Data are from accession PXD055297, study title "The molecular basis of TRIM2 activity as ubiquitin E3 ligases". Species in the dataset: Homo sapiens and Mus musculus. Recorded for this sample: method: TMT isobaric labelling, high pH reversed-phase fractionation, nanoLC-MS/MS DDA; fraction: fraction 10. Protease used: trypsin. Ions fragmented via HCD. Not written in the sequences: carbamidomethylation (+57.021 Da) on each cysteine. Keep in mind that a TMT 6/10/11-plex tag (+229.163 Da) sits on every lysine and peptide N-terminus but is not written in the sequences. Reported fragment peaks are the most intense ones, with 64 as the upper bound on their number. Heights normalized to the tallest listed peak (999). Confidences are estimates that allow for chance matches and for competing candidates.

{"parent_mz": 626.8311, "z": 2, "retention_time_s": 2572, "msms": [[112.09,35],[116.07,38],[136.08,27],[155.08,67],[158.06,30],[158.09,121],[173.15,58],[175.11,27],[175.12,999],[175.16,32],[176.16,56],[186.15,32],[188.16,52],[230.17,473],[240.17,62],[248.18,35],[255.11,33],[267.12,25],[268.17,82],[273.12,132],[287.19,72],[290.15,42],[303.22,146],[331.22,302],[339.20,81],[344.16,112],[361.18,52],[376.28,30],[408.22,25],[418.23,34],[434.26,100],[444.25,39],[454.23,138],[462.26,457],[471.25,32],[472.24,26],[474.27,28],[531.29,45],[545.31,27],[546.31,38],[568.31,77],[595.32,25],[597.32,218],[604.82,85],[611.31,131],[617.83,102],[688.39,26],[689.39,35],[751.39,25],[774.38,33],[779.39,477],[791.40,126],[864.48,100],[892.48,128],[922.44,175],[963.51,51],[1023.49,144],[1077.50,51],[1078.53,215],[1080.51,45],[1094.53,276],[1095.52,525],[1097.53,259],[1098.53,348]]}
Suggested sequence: TMYPGIADR
Confidence: toss-up
Could also be: TMYPGLADR [toss-up]
Neutral mass: 1251.648 Da
Peak assignments, taking the likeliest candidate:
y1 175.12
y2 290.15
y3 361.18
y4 474.27
y5 531.29
y7 791.40
y8 922.44
b1 331.22
b2 462.26
b5 779.39
b6 892.48
b7 963.51
b8 1078.53
y1-NH3 158.09
y2-NH3 273.12
y3-NH3 344.16
y6-NH3 611.31
y7-NH3 774.38
b2-H2O 444.25
a1 303.22
a2 434.26
a3 597.32
a5 751.39
a6 864.48
precursor-H2O++ 617.83
internal PG 155.08
internal PGI 268.17
internal PGIA 339.20
internal PGIAD 454.23
Imm-R-NH3 112.09
Imm-Y 136.08
whole tag 230.17